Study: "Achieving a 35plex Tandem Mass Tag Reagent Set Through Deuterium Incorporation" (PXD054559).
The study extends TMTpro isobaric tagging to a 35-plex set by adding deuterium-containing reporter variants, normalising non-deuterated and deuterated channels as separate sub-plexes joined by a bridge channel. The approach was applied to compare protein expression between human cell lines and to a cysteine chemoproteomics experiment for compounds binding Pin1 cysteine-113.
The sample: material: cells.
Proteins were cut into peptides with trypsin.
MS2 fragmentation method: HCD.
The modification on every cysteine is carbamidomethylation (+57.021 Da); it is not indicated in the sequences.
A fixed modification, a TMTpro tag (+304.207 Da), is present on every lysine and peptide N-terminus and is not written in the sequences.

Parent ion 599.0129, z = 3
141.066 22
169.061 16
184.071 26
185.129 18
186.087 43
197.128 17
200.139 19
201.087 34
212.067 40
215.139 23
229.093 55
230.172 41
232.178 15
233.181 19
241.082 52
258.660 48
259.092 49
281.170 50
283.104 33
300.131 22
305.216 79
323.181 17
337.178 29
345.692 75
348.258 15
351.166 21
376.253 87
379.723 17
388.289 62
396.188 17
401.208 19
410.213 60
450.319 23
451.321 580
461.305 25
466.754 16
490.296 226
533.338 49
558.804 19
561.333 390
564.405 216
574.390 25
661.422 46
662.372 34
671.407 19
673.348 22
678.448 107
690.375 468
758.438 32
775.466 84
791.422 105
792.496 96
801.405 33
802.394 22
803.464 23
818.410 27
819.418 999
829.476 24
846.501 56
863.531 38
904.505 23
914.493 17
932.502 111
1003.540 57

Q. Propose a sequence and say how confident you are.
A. ANAEELANNLK, 99%

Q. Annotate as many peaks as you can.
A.
- internal LA, 185.129
- internal NA, 186.087
- internal AE, 201.087
- internal NN, 229.093
- internal EE-H2O, 241.082
- internal EE, 259.092
- internal ANN, 300.131
- cleaved tag, 305.216
- a1, 348.258
- b1, 376.253
- y1, 451.321
- b2, 490.296
- a3, 533.338
- b3, 561.333
- y2, 564.405
- y3-NH3, 661.422
- b4-NH3, 673.348
- y3, 678.448
- b4, 690.375
- y4-NH3, 775.466
- a5, 791.422
- y4, 792.496
- b5-H2O, 801.405
- b5-NH3, 802.394
- b5, 819.418
- y5-NH3, 846.501
- y5, 863.531
- a6, 904.505
- b6-H2O, 914.493
- b6, 932.502
- b7, 1003.540

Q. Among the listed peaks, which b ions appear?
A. b1, b2, b3, b4, b5, b6 and b7.

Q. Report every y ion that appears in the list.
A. y1, y2, y3, y4 and y5.

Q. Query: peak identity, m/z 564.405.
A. The signal at m/z 564.405 corresponds to y2, namely the last 2 residues (LK), charge 1+.

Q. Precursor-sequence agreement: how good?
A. Theory gives m/z 599.0117; the error is then +2.0 ppm.